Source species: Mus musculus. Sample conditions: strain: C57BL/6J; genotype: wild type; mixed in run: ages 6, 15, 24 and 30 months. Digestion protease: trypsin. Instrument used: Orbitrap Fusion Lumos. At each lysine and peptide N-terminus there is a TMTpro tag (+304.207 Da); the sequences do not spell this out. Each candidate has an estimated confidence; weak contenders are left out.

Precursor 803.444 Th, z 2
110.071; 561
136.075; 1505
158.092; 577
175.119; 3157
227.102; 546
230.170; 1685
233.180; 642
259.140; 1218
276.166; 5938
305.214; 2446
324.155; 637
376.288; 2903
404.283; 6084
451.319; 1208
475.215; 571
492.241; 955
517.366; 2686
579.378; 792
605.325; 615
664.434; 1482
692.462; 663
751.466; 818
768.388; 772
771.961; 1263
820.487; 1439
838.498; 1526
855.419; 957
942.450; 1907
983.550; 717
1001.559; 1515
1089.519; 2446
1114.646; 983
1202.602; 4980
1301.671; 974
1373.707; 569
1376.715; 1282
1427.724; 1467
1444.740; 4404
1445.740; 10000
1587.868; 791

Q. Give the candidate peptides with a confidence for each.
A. VLFSSYLSETR
Assignment confidence: firm, 99%

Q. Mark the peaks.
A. [(136.075, "imm. Y"), (158.092, "y(1)-NH3"), (175.119, "y(1)"), (259.140, "y(2)-NH3"), (276.166, "y(2)"), (305.214, "intact tag"), (376.288, "a(1)"), (404.283, "b(1)"), (475.215, "y(4)-NH3"), (492.241, "y(4)"), (517.366, "b(2)"), (605.325, "y(5)"), (664.434, "b(3)"), (751.466, "b(4)"), (768.388, "y(6)"), (820.487, "b(5)-H2O"), (838.498, "b(5)"), (855.419, "y(7)"), (942.450, "y(8)"), (983.550, "b(6)-H2O"), (1001.559, "b(6)"), (1089.519, "y(9)"), (1114.646, "b(7)"), (1202.602, "y(10)")]

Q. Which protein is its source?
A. Epiplakin (Eppk1, Q8R0W0), residues 2649 to 2659.